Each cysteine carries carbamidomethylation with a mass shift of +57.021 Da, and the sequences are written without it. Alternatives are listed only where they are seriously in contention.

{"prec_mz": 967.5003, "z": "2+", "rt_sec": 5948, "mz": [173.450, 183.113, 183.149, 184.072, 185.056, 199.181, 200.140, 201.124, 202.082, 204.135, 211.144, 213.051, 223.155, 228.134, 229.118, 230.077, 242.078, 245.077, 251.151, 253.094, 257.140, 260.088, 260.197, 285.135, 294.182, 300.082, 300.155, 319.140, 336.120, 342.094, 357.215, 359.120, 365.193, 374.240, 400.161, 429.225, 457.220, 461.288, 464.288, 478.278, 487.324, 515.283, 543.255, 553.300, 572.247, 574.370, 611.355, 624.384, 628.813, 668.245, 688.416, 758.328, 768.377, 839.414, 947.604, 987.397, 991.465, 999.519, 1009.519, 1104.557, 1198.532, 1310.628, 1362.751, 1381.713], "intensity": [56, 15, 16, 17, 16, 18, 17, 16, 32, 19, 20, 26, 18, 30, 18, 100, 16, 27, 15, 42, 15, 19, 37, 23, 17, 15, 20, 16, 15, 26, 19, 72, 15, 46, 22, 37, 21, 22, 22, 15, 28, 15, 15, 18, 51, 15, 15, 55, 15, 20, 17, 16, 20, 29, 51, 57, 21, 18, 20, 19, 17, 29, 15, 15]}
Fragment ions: 260.197: y2 +LK | 374.240: y3 +N | 487.324: y4 +I | 624.384: y5 +H | 947.604: y8 +PLL | 1362.751: y11 +WND | 457.220: b4 | 572.247: b5 +D | 758.328: b6 +W | 987.397: b8 +ND | 1310.628: b11 +PLL | 357.215: y3-17 | 429.225: a4 | 365.193: int HIN | 400.161: int FHD | 461.288: int PLLH | 478.278: int LHIN | 574.370: int PLLHI | 688.416: int PLLHIN
Candidate peptides:
  ATFHDWNDPLLHINLK, probability 99%
Elemental formula: C90H132N24O24
Theoretical neutral mass: 1932.9846 Da
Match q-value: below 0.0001
Protein match: Chaperone protein HtpG (htpG, Q8RGH4)
Position in protein: 239-254
Species: Fusobacterium nucleatum
Residues the ladder does not order: A1-H4, N7-D8, P9-L11, L15-K16

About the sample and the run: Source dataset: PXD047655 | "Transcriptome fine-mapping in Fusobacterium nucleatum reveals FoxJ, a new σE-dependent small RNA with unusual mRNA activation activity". Sample species: Fusobacterium nucleatum subsp. nucleatum ATCC 23726. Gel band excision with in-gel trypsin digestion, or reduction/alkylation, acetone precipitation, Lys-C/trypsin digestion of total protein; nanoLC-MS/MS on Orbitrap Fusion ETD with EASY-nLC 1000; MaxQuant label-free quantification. The protease used was trypsin. Spectra were acquired by HCD fragmentation; the instrument was Orbitrap Fusion.